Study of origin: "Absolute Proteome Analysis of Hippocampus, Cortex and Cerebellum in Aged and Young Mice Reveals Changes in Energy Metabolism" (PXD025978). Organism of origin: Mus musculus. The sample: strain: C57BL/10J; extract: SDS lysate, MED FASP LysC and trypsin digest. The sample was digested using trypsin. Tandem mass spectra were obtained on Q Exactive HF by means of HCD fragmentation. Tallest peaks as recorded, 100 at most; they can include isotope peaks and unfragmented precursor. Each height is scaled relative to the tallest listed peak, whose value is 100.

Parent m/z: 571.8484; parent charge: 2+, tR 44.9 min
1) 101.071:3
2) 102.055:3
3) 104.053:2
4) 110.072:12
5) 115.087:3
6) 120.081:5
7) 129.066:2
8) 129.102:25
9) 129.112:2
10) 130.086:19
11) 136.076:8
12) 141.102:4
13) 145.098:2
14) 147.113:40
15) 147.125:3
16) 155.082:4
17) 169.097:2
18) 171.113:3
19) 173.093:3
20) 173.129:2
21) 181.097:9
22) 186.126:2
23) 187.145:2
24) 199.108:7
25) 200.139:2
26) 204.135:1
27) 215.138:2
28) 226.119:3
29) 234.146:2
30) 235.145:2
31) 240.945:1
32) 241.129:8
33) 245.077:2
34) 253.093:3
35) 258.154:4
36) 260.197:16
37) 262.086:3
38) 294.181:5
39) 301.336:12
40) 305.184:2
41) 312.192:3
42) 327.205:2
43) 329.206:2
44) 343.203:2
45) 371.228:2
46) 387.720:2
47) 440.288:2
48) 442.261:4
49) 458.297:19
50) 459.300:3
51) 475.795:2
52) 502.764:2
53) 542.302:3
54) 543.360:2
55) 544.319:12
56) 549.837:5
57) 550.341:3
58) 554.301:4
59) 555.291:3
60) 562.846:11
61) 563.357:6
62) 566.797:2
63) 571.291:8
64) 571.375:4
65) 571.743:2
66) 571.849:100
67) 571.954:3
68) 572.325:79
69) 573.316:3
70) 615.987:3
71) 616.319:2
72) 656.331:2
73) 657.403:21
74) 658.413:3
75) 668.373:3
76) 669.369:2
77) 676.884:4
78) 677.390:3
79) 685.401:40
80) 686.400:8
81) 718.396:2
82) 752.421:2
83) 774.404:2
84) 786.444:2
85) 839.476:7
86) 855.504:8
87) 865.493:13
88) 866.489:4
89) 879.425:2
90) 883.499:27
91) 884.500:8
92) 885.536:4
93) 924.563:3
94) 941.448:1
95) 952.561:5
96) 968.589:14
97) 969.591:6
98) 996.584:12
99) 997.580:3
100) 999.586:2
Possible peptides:
* TRISNIPTIK (confidence 99%)
Chemical formula: C50H91N15O15; Monoisotopic mass: 1141.6819 Da; Bond coverage: 4 of 9; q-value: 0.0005; Protein's organism: Mus musculus; Neutral mass: 1141.682 Da; Order taken from the database: T1-R2, I3-I6, P7-T8
Fragment annotation:
y1-18	129.102
imm R	129.112
y1-17	130.086
y1	147.113
internal PT-28	171.113
internal PT-18	181.097
internal TI-28	187.145
internal PT	199.108
internal TI	215.138
b2-17	241.129
b2	258.154
y2	260.197
internal IPT-18	294.181
internal IPT	312.192
b6^2	343.203
y4-18	440.288
y4	458.297
y4 M+1	459.300
b5-18	554.301
b5-17	555.291
precursor-18^2	562.846
precursor^2	571.849
a6	657.403
b6-17	668.373
b6	685.401
b6 M+1	686.400
a8	855.504
b8-18	865.493
b8-18 M+1	866.489
b8	883.499
b8 M+1	884.500
y8	885.536
a9	968.589
a9 M+1	969.591
b9	996.584
b9 M+1	997.580